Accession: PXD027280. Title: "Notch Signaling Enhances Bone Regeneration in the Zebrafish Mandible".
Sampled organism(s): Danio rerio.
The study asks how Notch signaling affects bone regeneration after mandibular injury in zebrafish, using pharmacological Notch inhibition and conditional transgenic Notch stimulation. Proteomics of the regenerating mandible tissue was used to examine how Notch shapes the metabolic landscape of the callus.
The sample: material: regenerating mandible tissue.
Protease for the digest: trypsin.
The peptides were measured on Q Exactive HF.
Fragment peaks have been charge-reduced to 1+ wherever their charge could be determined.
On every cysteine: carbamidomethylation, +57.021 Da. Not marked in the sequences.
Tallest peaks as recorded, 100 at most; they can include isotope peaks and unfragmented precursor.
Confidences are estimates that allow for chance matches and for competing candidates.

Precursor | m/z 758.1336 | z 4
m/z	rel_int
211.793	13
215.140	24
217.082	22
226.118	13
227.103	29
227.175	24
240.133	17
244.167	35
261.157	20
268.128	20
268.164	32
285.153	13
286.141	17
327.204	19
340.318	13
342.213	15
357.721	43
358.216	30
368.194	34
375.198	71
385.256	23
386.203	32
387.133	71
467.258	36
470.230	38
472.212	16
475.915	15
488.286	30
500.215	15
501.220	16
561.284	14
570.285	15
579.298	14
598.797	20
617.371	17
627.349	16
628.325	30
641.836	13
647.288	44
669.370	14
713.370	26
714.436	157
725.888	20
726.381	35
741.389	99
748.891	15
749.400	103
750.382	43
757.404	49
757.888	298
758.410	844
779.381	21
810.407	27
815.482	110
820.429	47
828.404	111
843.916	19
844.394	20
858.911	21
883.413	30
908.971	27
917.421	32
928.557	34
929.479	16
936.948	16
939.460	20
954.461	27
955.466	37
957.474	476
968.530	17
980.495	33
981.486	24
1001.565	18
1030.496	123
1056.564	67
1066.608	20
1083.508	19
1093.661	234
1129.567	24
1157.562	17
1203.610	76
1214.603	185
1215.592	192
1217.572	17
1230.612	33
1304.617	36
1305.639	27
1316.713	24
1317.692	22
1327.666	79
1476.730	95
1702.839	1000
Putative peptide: GLRDDALSELSGIPECIFVHAGGFIGGNK
How sure: near certain, 99%
Chemical formula: C133H209N37O42S | Error: -0.8 ppm | Share of listed intensity explained: 45% | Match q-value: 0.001 | From protein: Myg1 exonuclease (myg1, A0A140LG01) | Residues: 334-362 | Organism: Danio rerio | Residues the ladder does not order: G1-L7, S8-E9, P14-E15, V19-H20, G22-F24, N28-K29
Peak annotations: 217.082 internal SE, 227.103 internal PE, 261.157 y2, 268.164 internal GIP, 375.198 y4, 387.133 internal PEC, 470.230 b9-18^2+, 488.286 y5, 500.215 internal IPEC, 570.285 b11-18^2+, 579.298 b11^2+, 598.797 b12-18^2+, 647.288 internal PECIF, 741.389 b7, 749.400 y8, 810.407 b8-18, 820.429 y9, 939.460 b9-18, 957.474 b9, 980.495 y19^2+, 1056.564 y11, 1157.562 b11, 1203.610 y12, 1214.603 b12, 1316.713 y13, 1327.666 b13, 1476.730 y14, 1702.839 y16